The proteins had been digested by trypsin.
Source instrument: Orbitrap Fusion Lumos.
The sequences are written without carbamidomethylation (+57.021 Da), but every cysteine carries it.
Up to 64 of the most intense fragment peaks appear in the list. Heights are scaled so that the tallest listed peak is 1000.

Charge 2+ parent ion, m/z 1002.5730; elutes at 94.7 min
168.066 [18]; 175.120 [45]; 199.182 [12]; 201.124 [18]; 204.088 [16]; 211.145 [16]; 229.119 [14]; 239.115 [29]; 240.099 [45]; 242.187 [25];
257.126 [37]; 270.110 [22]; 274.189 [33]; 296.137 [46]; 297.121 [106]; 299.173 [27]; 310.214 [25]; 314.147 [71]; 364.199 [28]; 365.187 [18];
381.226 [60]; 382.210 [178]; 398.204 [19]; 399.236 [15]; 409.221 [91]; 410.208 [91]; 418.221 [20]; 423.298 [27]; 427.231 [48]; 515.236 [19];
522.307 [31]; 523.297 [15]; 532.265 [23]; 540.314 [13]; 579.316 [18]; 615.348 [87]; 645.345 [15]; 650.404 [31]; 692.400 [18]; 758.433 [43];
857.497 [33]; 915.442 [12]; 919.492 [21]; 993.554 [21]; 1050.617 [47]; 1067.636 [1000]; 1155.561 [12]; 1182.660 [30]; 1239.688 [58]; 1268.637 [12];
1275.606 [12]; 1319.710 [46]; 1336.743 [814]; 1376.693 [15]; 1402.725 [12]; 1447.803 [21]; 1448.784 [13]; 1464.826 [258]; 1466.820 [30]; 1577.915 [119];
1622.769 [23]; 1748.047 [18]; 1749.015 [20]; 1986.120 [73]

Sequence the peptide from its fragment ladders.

The precursor ion (m/z 1002.5730, charge 2+) has a neutral mass of 2003.131 Da.

y ladder, starting at 19.018 for water plus a proton, read from the C-terminus:
y1 175.120: +156.102 = R
y3 418.221: +243.101 = possibly D + Q, or E + N, or G + W
y4 532.265: +114.044 = N
y5 645.345: +113.080 = L/I
y6 758.433: +113.088 = L/I
y7 857.497: +99.064 = V
y9 1067.636: +210.139 = possibly L/I + P
y10 1182.660: +115.024 = D
y11 1239.688: +57.028 = G
y12 1336.743: +97.055 = P
y13 1464.826: +128.083 = K
y14 1577.915: +113.089 = L/I
What is left from the last y ion to MH+: 426.22 = a gap of unknown composition

Take a proton (1.007) as the start and read the b series from the N-terminus:
b2 257.126: +256.119 = maybe Q + Q
b3 314.147: +57.021 = G
b4 427.231: +113.084 = L/I
b5 540.314: +113.083 = L/I

Reading, N- to C-terminus: <gap 256.119>GLLKPGD<gap 210.139>VLLN<gap 243.101>R (unresolved stretches are given as masses). Mass does not tell L from I, so L stands for either.

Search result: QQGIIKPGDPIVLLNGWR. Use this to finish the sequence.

256.119 Da is QQ, whose residues add up to 256.117.
210.139 Da is PI, whose residues add up to 210.137.
243.101 Da is GW, whose residues add up to 243.101.
Calculated mass 2003.132 Da; observed 2003.131 Da.

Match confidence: 99%
Peaks accounted for: 175.120 -> y1 | 211.145 -> internal PI | 239.115 -> b2-H2O | 240.099 -> b2-NH3 | 242.187 -> internal IK | 257.126 -> b2 | 270.110 -> internal PGD | 296.137 -> b3-H2O | 297.121 -> b3-NH3 | 299.173 -> internal QGI | 310.214 -> internal PIV | 314.147 -> b3 | 398.204 -> internal KPGD | 399.236 -> a4 | 409.221 -> b4-H2O | 410.208 -> b4-NH3 | 418.221 -> y3 | 423.298 -> internal PIVL | 427.231 -> b4 | 515.236 -> y4-NH3 | 522.307 -> b5-H2O | 523.297 -> b5-NH3 | 532.265 -> y4 | 540.314 -> b5 | 579.316 -> internal PGDPIV | 615.348 -> b12-NH3++ | 645.345 -> y5 | 650.404 -> b6-H2O | 758.433 -> y6 | 857.497 -> y7 | 919.492 -> b9-H2O | 1050.617 -> y9-NH3 | 1067.636 -> y9 | 1182.660 -> y10 | 1239.688 -> y11 | 1319.710 -> y12-NH3 | 1336.743 -> y12 | 1447.803 -> y13-NH3 | 1464.826 -> y13 | 1577.915 -> y14 | 1748.047 -> y16